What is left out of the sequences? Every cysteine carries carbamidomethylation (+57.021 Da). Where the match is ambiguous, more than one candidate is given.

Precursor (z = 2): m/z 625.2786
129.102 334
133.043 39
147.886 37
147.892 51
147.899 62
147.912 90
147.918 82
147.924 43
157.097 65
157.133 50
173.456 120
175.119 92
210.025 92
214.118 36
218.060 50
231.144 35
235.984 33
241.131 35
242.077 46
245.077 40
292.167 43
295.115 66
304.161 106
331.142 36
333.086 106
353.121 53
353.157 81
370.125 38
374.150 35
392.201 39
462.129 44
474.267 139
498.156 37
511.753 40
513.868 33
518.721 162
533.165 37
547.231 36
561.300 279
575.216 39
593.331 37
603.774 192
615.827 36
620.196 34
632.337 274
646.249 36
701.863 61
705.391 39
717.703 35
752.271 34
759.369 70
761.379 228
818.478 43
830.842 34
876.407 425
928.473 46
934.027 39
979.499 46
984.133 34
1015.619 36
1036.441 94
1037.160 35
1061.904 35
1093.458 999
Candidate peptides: {"[+43.0058]-IGCDEASGIER": 0.80}
Measured neutral mass: 1248.543 Da
What each peak is: 175.119 y1; 304.161 y2; 474.267 y4; 561.300 y5; 632.337 y6; 761.379 y7; 876.407 y8; 1036.441 y9; 518.721 y9^2; 1093.458 y10; 547.231 y10^2; 157.097 b1; 214.118 b2; 374.150 b3; 129.102 a1; 218.060 internal GC; 245.077 internal DE; 333.086 internal GCD; 462.129 internal GCDE; 133.043 Imm-C(cam)

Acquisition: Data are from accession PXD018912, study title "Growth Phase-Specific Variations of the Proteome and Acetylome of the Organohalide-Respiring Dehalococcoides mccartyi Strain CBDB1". Biological source: Dehalococcoides mccartyi CBDB1. Protease used: trypsin.